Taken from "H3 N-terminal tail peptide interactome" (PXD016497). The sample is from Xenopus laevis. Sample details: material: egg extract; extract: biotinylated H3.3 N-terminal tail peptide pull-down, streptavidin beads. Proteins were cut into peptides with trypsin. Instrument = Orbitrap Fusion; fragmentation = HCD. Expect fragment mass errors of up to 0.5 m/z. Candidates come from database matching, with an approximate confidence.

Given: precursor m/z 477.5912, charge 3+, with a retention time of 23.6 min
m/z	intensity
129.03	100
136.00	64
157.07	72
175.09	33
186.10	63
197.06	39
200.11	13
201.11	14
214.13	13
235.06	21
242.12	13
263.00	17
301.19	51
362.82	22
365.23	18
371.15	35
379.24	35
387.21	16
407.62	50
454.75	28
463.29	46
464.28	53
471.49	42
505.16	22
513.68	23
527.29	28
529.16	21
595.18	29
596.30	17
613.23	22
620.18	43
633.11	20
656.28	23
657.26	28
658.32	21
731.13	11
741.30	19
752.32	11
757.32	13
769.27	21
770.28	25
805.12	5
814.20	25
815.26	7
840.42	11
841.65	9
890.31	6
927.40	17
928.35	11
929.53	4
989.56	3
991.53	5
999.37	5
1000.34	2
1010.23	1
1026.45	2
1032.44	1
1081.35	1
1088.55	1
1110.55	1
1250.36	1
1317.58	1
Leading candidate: QLYVLGHDAMKR - very high
Modifications: none
Monoisotopic mass: 1429.7500 Da
Mass error: +1.2 ppm
Explained intensity: 48%
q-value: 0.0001
Precursor neutral mass: 1429.752 Da
Order not fixed by the main ion series: Q1-L2, A9-K11
Assignments:
136.00: immonium Y
157.07: y1-H2O
175.09: y1
214.13: a2
242.12: b2
379.24: y6++
387.21: b3-H2O
407.62: y7++
454.75: b8-H2O++
464.28: y8++
471.49: parent-H2O+++
505.16: y4
513.68: y9++
595.18: y10++
620.18: y5
656.28: b6-H2O
657.26: b6-NH3
757.32: y6
814.20: y7
815.26: y7 13C
927.40: y8
928.35: y8 13C
1026.45: y9